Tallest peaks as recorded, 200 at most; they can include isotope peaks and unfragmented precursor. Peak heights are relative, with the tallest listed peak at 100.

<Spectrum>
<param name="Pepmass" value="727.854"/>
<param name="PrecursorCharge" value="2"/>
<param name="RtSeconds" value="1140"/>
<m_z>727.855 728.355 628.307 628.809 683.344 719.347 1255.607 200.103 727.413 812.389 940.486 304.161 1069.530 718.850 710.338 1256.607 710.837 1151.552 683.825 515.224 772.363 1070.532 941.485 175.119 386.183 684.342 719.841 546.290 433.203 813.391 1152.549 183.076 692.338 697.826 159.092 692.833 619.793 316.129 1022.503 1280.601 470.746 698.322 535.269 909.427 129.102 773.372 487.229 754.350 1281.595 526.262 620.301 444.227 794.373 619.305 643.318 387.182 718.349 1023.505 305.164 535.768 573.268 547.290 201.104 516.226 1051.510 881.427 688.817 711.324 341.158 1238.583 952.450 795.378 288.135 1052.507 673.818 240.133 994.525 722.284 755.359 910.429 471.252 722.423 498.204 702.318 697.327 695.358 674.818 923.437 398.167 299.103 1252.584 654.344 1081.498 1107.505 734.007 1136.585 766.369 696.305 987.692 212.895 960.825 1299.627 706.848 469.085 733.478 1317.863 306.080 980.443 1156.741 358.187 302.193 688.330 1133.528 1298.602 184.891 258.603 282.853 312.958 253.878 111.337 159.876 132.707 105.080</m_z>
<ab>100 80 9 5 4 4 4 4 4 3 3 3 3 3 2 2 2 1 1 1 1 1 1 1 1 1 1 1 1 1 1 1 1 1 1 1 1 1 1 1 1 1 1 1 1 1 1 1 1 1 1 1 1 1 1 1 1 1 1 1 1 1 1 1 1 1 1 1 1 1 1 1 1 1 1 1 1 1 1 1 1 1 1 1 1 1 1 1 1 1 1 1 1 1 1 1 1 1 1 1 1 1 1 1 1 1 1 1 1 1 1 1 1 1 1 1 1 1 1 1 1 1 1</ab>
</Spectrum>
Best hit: AQWEKEHLEER
Reliability: 0.99
Modified residues: none
Chemical formula: C63H95N19O21
Calculated mass: 1453.6950 Da
Bond coverage: 10 of 10
Observed mass: 1453.693 Da
Peak annotations: 159.092 is imm. W; 175.119 is y1; 183.076 is b2-NH3; 200.103 is b2; 201.104 is b2 isotope; 288.135 is int(WE-CO); 304.161 is y2; 305.164 is y2 isotope; 316.129 is int(WE); 358.187 is a3; 386.183 is b3; 433.203 is y3; 444.227 is int(WEK); 470.746 is y7 2+; 471.252 is y7 2+ isotope; 487.229 is a4; 498.204 is b4-NH3; 515.224 is b4; 516.226 is b4 isotope; 526.262 is y8-H2O 2+; 535.269 is y8 2+; 535.768 is y8 2+ isotope; 546.290 is y4; 547.290 is y4 isotope; 573.268 is int(WEKE); 619.305 is y9-H2O 2+; 619.793 is y9-NH3 2+; 628.307 is y9 2+; 628.809 is y9 2+ isotope; 643.318 is b5; 683.344 is y5; 683.825 is y10-NH3 2+; 684.342 is y5 isotope; 692.338 is y10 2+; 718.850 is prec-H2O 2+; 719.347 is prec-NH3 2+; 727.855 is prec 2+; 728.355 is prec 2+ isotope; 754.350 is b6-H2O; 755.359 is b6-H2O isotope; 772.363 is b6; 773.372 is b6 isotope; 794.373 is y6-H2O; 795.378 is y6-H2O isotope; 812.389 is y6; 813.391 is y6 isotope; 881.427 is a7; 909.427 is b7; 910.429 is b7 isotope; 940.486 is y7; 941.485 is y7 isotope; 1022.503 is b8; 1023.505 is b8 isotope; 1051.510 is y8-H2O; 1052.507 is y8-H2O isotope; 1069.530 is y8; 1070.532 is y8 isotope; 1133.528 is b9-H2O; 1151.552 is b9; 1152.549 is b9 isotope; 1238.583 is y9-NH3; 1255.607 is y9; 1256.607 is y9 isotope; 1280.601 is b10; 1281.595 is b10 isotope

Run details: The sample: run type: standard. Fragmented using HCD. Origin: chemical peptide synthesis.